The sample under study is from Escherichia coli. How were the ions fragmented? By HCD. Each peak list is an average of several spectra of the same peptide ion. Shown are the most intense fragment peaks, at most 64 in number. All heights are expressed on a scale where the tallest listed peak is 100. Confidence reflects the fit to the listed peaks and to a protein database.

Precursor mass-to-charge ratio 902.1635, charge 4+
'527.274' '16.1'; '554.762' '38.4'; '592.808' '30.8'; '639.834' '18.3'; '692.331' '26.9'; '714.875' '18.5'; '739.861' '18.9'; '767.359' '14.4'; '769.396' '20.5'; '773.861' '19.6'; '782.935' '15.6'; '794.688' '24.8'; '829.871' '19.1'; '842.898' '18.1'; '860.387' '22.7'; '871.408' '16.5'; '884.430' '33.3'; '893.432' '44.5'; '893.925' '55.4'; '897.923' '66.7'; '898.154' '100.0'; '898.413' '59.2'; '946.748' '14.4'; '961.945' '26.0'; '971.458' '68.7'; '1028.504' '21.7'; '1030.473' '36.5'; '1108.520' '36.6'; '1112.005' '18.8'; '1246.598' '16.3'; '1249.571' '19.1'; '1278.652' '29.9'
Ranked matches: {"WREILNTDSMHYHGSNAGNGGTVHSDEIASHGR": 0.90}
Modified residues: none
Elemental formula: C150H225N51O52S
Monoisotopic mass: 3604.6250 Da
Share of listed intensity explained: 38%
Cleavages seen: 9 of 32
Protein: 1,4-alpha-glucan branching enzyme GlgB (glgB, P07762)
Residues: 675-707
Stretches of unproven order: W1-M10, G14-V23, E27-I28, A29-R33
Peaks accounted for: 971.458 y9; 554.762 y10^2+; 1108.520 y10; 1030.473 y21^2+; 884.430 y8; 692.331 b11^2+; 961.945 y20^2+; 769.396 y7; 773.861 b12^2+; 1249.571 b23^2+; 1112.005 y22^2+; 1246.598 b10; 527.274 y5